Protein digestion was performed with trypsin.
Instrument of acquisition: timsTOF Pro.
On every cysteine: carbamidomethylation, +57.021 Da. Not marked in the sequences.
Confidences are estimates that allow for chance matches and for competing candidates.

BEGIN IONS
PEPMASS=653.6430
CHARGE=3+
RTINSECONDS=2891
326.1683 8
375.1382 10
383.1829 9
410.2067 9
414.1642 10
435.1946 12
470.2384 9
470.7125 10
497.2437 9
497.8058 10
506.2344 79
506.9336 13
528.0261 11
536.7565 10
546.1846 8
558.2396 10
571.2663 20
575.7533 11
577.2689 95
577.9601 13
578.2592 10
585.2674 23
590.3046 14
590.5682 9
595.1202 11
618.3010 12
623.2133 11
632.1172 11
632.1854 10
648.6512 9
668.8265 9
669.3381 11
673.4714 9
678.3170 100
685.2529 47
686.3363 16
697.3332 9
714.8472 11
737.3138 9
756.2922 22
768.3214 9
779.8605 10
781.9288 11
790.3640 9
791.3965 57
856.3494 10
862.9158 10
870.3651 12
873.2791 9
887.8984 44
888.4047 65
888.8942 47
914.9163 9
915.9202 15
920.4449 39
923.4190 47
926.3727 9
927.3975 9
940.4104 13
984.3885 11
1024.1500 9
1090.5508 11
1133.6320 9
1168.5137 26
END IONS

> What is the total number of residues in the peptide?
18 residues.

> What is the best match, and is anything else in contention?
IASEMAHEAVELTAAEMR - firm

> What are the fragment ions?
mz,ion
383.1829,b4-H2O
435.1946,y3
470.7125,b9++
506.2344,y4
575.7533,b11-H2O++
577.2689,y5
585.2674,b6-H2O
678.3170,y6
779.8605,y14++
791.3965,y7
887.8984,y16++
888.4047,y16++ iso1
914.9163,y17-NH3++
920.4449,y8
923.4190,y17++
940.4104,b9
1090.5508,y10
1168.5137,b11

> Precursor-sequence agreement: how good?
m/z (calc) = 653.6485; error = -8.5 ppm.

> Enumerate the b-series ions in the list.
b9 and b11.